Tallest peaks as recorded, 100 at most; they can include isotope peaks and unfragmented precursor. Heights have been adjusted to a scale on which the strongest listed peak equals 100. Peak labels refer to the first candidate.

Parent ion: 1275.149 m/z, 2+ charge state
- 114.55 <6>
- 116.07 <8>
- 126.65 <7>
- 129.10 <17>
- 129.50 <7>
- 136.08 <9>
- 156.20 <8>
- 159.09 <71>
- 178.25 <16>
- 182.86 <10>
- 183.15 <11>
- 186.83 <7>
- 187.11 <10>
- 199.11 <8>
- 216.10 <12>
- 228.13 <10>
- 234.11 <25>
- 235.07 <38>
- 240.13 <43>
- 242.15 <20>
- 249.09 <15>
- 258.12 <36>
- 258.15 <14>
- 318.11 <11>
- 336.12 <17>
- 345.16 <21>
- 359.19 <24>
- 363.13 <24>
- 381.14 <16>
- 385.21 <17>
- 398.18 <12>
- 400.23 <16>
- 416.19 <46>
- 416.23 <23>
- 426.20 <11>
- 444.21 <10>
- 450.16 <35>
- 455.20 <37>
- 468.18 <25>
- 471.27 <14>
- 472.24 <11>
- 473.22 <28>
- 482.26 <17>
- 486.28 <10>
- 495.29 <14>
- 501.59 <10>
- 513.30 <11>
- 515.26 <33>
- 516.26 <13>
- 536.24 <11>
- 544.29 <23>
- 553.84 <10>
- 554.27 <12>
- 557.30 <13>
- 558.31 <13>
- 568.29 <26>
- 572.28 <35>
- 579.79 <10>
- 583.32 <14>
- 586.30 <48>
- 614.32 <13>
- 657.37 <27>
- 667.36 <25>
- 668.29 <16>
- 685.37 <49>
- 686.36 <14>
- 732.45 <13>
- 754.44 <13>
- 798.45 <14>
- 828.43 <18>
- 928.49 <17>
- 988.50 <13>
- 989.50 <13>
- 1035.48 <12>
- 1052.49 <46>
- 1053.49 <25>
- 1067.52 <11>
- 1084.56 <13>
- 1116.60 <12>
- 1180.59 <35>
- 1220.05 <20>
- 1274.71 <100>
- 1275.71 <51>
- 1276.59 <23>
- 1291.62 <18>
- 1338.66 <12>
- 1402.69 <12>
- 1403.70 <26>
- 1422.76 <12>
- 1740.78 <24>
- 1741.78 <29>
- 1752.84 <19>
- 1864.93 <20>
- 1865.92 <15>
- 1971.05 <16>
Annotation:
159.09,Imm-W
187.11,b2
216.10,y2-18
234.11,y2
240.13,b3-18
242.15,internal AGI
258.15,b3
318.11,internal SM[+15.9949]T-18
336.12,internal SM[+15.9949]T
345.16,internal SAW
363.13,y3-18
381.14,y3
385.21,internal PTSV
416.19,internal SAWA
444.21,internal INSE
450.16,y4-18
468.18,y4
472.24,internal PTSVS
515.26,b5
516.26,b5 M+1
544.29,a6
554.27,b6-18
572.28,b6
657.37,a7
667.36,b7-18
668.29,y6
685.37,b7
686.36,b7 M+1
798.45,b8
988.50,y10-64
989.50,y18^2
1052.49,y10
1053.49,y10 M+1
1116.60,y11-64
1180.59,y11
1291.62,y12-17
1864.93,y17
1971.05,y19-64
Sequence: VSAWAGIINSELQKPTSVSLSM[+15.9949]TN (confidence 99%)
Chemical formula: C110H181N29O38S
Theoretical neutral mass: 2548.2843 Da
Intensity explained: 46%
Bonds covered: 12 of 23
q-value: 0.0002
Precursor neutral mass: 2548.283 Da
Specificity: one end was not made by the enzyme

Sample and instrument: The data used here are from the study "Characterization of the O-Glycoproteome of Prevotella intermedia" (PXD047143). Material from Prevotella intermedia ATCC 25611 = DSM 20706 was analysed. Cells lysed and fractionated; SDS-PAGE into 12 gel segments, in-gel trypsin digestion; Dionex UHPLC with Orbitrap Fusion Lumos, FAIMS, HCD/CID/ETD/EThcD. Recorded for this sample: strain: ATCC 25611. Protease: trypsin. The mass spectrometer used for acquisition was Orbitrap Fusion Lumos.